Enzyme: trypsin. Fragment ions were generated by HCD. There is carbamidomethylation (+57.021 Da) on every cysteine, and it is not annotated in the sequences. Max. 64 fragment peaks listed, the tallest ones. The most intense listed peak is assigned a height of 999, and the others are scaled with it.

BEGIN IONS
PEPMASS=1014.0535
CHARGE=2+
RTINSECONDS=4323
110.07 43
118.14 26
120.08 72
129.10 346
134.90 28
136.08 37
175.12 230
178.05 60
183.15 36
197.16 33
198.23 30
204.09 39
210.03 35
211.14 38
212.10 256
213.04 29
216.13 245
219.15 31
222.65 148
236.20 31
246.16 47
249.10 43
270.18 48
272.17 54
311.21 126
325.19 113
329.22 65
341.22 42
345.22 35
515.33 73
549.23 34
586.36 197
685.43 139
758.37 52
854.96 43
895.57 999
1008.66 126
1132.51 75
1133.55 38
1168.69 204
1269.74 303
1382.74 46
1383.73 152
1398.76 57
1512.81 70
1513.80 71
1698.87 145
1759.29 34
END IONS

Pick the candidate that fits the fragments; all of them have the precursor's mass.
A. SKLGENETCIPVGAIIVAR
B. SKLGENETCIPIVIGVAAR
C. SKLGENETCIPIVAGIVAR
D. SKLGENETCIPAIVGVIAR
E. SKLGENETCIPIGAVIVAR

Choose C, SKLGENETCIPIVAGIVAR. Ion types: b and y; matched: 14 for A, 15 for B, 17 for C, 14 for D and 15 for E.

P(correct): 99%
Fragment ions: y1 175.12; y2 246.16; y3 345.22; y5 515.33; y6 586.36; y7 685.43; y9 895.57; y10 1008.66; y11 1168.69; y12 1269.74; y13 1398.76; y14 1512.81; y16 1698.87; b2 216.13; b3 329.22; b7 758.37; b10 1132.51; b3-H2O 311.21; IP-CO internal 183.15; IP internal 211.14; GIV internal 270.18; IVAG internal 341.22; y14 isotope 1513.80